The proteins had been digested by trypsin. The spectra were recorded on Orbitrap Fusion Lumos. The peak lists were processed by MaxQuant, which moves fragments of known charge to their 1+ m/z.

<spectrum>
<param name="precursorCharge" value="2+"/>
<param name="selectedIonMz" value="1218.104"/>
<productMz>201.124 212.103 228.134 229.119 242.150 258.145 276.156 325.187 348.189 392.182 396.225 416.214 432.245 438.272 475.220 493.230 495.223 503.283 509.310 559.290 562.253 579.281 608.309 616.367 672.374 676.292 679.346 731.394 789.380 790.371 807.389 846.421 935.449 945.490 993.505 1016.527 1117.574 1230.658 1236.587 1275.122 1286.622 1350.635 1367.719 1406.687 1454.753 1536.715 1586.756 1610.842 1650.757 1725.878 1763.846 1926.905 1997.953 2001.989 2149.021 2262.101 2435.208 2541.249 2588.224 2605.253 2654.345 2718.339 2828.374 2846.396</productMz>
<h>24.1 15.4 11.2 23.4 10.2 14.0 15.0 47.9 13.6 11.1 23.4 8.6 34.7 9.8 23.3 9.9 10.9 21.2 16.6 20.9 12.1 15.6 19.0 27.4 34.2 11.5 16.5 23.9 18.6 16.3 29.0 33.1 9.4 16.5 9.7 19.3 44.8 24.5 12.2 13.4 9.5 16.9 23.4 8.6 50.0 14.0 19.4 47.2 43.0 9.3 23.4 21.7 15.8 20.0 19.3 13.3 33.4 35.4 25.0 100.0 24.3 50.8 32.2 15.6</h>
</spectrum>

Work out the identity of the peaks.
348.189 (y3 +SNK); 495.223 (y4 +M(+15.99)); 608.309 (y5 +L); 679.346 (y6 +A); 993.505 (y9 +SNL); 1236.587 (y11 +DQ); 1350.635 (y12 +N); 1536.715 (y13 +W); 1650.757 (y14 +N); 1763.846 (y15 +I); 1926.905 (y16 +Y); 1997.953 (y17 +A); 325.187 (b3 +IPN); 438.272 (b4 +L); 509.310 (b5 +A); 672.374 (b6 +Y); 1586.756 (y14-CH4SO); 2435.208 (precursor); 396.225 (internal PNLA); 559.290 (internal PNLAY)

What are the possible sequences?
IPNLAYINWNDQSNLALM(+15.99)SNK
Est. probability: 99%